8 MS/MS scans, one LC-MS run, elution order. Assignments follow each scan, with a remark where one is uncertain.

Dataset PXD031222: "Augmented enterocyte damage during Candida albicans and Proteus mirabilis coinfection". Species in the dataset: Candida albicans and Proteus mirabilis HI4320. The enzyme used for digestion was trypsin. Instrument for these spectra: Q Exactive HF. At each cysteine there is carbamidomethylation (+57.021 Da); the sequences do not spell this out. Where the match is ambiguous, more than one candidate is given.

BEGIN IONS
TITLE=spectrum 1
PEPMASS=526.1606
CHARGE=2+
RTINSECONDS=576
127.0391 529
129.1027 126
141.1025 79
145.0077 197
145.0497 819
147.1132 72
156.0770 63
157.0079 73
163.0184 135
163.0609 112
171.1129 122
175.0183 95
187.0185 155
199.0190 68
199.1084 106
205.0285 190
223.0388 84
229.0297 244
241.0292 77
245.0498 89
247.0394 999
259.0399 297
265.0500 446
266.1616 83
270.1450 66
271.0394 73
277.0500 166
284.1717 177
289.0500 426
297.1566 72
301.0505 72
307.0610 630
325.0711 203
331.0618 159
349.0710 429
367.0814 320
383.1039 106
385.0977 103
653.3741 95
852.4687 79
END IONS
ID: unidentified
Measured neutral mass: 1050.307 Da

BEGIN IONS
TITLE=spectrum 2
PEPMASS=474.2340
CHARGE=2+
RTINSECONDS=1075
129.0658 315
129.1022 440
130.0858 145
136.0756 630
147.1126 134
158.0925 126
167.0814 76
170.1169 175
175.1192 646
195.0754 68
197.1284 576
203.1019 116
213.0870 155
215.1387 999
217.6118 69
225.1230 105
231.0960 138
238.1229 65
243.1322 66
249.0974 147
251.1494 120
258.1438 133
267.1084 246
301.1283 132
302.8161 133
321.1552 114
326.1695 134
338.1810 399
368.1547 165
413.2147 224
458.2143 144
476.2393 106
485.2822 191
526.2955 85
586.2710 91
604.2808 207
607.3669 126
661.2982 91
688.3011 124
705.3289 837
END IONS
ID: EITEHYR
Posterior probability: 0.80
Not ruled out: none in contention
Measured neutral mass: 946.453 Da
Ion assignments:
136.08 imm(Y)
158.09 y1-NH3
175.12 y1
203.10 internal-TE-CO
213.09 internal-TE-H2O
215.14 a2
225.12 b2-H2O
231.10 internal-TE
243.13 b2
249.10 internal-EH-H2O
267.11 internal-EH
301.13 internal-HY
321.16 y2-NH3
326.17 b3-H2O
338.18 y2
368.15 internal-TEH
458.21 y3-NH3
586.27 y4-H2O
604.28 y4
688.30 y5-NH3
705.33 y5

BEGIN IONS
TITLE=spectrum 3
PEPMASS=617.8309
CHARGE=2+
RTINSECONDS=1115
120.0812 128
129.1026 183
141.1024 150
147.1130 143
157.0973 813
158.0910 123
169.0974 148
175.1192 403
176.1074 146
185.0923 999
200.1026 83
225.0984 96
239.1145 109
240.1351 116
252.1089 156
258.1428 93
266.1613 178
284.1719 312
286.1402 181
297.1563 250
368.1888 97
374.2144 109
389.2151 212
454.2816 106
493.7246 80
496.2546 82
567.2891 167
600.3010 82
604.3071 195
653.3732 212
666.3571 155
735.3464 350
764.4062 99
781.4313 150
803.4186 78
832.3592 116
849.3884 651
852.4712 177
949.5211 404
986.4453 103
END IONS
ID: TPSPNKSKGYR
Posterior probability: 0.45
Not ruled out: none in contention
Measured neutral mass: 1233.647 Da
Ion assignments:
158.09 y1-NH3
175.12 y1
258.14 a3
286.14 b3
297.16 y5-NH3²⁺
852.47 y7
949.52 y8

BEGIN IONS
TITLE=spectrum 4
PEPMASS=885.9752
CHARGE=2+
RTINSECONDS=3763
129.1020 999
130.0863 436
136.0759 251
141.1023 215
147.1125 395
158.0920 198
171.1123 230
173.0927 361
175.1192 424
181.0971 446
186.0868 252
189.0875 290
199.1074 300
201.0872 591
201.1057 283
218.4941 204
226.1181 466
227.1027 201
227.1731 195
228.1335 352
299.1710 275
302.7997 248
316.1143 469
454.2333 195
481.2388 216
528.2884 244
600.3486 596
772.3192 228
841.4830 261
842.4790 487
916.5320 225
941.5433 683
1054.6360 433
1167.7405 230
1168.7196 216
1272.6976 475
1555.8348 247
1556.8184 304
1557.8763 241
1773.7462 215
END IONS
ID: EAINAPMQGTAADIIKK
Posterior probability: 0.80
Not ruled out: none in contention
Measured neutral mass: 1769.936 Da
Ion assignments:
129.10 y1-H2O
130.09 y1-NH3
147.11 y1
173.09 a2
201.09 b2
481.24 b5-H2O
916.53 y9
1272.70 y12

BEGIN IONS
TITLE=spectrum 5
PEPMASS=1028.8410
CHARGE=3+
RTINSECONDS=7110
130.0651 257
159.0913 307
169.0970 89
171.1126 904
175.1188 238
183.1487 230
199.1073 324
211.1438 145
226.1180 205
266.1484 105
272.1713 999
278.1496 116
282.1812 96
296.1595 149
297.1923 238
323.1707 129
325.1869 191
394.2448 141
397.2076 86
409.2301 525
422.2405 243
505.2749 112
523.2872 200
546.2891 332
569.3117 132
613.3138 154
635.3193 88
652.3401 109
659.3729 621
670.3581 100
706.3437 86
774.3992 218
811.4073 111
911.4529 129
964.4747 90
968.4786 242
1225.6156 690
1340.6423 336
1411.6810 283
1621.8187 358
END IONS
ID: unknown
Measured neutral mass: 3083.501 Da

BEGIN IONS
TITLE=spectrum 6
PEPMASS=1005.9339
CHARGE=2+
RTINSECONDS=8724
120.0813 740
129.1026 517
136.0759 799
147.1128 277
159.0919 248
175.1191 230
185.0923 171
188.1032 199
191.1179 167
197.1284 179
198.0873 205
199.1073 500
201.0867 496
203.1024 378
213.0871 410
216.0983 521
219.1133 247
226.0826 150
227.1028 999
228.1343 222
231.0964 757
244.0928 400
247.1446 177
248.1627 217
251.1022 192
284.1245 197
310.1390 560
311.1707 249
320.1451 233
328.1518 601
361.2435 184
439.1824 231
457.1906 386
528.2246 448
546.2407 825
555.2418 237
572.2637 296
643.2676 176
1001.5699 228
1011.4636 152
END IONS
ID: NTLNEWFTDTNEPETEA
Posterior probability: 0.90
Not ruled out: none in contention
Modifications: none
Molecular formula: C86H123N21O35
Theoretical neutral mass: 2009.8490 Da
Matched intensity: 43%
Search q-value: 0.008
Taxon: Proteus mirabilis
Measured neutral mass: 2009.853 Da
Ion assignments:
120.08 imm(F)
159.09 imm(W)
188.10 a2
198.09 b2-H2O
201.09 y2-H2O
216.10 b2
310.14 internal-PET-H2O
311.17 b3-H2O
320.15 y3
328.15 internal-PET
457.19 internal-EPET
528.22 y5-H2O
546.24 y5
555.24 b5-NH3
572.26 b5

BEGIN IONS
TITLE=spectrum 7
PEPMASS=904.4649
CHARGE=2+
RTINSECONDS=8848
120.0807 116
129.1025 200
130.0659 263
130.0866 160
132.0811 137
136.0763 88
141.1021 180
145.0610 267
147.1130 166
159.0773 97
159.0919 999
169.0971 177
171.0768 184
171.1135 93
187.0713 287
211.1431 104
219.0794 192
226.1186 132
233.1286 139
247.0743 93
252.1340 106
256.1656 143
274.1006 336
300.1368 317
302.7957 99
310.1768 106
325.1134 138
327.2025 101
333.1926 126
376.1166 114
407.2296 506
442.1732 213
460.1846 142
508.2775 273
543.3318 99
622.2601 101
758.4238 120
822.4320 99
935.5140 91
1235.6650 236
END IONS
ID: unassigned
Measured neutral mass: 1806.915 Da

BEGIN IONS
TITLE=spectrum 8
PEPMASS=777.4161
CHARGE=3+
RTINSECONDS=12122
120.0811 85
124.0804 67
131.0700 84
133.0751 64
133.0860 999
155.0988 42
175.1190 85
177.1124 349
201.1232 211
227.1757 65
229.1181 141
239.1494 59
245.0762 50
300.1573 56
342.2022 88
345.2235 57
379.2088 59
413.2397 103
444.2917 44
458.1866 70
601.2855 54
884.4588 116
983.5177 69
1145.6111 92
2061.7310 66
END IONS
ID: no confident match
Measured neutral mass: 2329.226 Da
Some peaks fit a peptide that may have been co-isolated: DIIAILGMDELSEEDKLVVAR, charge 3, m/z 777.08; its peaks: y1 175.12, b2 229.12, b3 342.20, y3 345.22, b4 413.24, y4 444.29, y10 1145.61